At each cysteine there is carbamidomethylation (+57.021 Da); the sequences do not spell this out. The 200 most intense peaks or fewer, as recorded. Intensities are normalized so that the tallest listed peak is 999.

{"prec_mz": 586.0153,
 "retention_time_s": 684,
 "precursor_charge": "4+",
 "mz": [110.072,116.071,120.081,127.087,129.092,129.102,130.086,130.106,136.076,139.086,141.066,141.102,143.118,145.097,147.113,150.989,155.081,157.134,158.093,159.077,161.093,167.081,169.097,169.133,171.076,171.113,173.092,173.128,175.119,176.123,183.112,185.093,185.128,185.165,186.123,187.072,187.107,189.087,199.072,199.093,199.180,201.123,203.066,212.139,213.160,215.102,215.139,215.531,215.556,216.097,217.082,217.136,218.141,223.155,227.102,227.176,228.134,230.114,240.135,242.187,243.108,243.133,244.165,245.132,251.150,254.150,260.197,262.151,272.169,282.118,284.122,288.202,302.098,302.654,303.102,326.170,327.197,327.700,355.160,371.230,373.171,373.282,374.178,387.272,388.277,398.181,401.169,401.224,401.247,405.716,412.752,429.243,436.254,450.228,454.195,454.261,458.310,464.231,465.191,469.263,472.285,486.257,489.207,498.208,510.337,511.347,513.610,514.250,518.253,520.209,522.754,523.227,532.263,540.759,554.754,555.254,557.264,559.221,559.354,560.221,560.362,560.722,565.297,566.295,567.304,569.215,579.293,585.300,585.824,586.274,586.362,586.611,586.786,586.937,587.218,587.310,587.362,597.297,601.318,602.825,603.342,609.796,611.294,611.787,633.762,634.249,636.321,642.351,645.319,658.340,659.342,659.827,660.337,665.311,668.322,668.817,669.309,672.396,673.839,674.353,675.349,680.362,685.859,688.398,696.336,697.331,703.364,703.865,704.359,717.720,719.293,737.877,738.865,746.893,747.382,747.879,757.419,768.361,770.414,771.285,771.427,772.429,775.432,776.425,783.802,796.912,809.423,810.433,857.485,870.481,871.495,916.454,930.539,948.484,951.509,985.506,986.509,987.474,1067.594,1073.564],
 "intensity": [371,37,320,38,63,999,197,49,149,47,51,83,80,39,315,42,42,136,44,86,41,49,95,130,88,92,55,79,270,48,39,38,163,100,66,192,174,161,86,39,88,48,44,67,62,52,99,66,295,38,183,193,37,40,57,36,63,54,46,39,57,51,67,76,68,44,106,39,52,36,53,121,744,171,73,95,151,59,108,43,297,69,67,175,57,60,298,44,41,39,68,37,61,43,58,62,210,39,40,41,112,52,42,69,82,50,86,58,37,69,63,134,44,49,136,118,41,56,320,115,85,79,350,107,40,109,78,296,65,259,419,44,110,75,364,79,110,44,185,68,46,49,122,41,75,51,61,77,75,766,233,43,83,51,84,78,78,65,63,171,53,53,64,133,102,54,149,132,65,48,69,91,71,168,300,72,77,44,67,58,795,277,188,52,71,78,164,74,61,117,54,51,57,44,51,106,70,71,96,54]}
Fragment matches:
ion	m/z
immonium F	120.08
y1-17	158.09
y1	175.12
y1 13C	176.12
y2	288.20
y3	387.27
y3 13C	388.28
y4	458.31
b4	489.21
y5	559.35
b9^2+	560.22
y5 13C	560.36
b9^2+ 13C	560.72
b10^2+	633.76
b5	645.32
y12^2+	669.31
y6	688.40
b12^2+	719.29
y7-18	757.42
y7	775.43
b13^2+	783.80
Candidates, best first: {"KCAERDEDDFNGESETAVLR": 0.90}
Calculated monoisotopic mass: 2340.0288 Da
Precursor mass error: +1.4 ppm
Explained intensity: 12%
Bond coverage: 13 of 19
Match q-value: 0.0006
Source protein: Uncharacterized protein (LOC100827723, I1IQE0)
Position in protein: 123-142
Taxon: Brachypodium distachyon

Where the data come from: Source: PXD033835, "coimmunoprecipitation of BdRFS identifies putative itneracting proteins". Biological source: Brachypodium distachyon. Recorded for this sample: material: leaf; health: healthy; extract: co-immunoprecipitation eluate, in-gel trypsin digest. Peptides were produced with trypsin as the protease. Spectra were acquired by HCD fragmentation; the instrument was Q Exactive HF.